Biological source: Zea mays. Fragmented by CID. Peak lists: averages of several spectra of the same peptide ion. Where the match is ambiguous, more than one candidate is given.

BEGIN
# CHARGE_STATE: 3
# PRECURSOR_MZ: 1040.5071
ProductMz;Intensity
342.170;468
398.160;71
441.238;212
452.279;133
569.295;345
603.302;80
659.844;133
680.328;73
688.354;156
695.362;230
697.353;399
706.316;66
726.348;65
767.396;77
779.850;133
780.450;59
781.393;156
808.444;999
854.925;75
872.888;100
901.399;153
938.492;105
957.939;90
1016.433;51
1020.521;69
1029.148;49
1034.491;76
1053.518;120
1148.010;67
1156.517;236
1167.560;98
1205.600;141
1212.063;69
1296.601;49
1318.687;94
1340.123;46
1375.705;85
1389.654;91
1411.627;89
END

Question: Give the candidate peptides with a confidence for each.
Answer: APIAVGDALPDGQLGWFDENDQLQQVSVH
Probability: 99%

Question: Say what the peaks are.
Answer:
342.170,y3
398.160,PDGQ internal
441.238,y4
452.279,b5
569.295,y5
680.328,y6-NH3
695.362,b8
697.353,y6
706.316,y12 2+
779.850,y13 2+
780.450,a9
808.444,b9
872.888,y14 2+
901.399,y15 2+
938.492,y8
957.939,y16 2+
1020.521,b11
1034.491,prec-H2O 3+
1053.518,y9
1148.010,y20-NH3 2+
1156.517,y20 2+
1167.560,y10
1205.600,b13
1296.601,y11
1318.687,b14
1375.705,b15
1411.627,y12

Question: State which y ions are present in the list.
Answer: y3, y4, y5, y6, y8, y9, y10, y11, y12, y13, y14, y15, y16 and y20.

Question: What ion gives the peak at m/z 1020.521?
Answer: What appears at m/z 1020.521 is b11, namely the first 11 residues (APIAVGDALPD), charge 1+.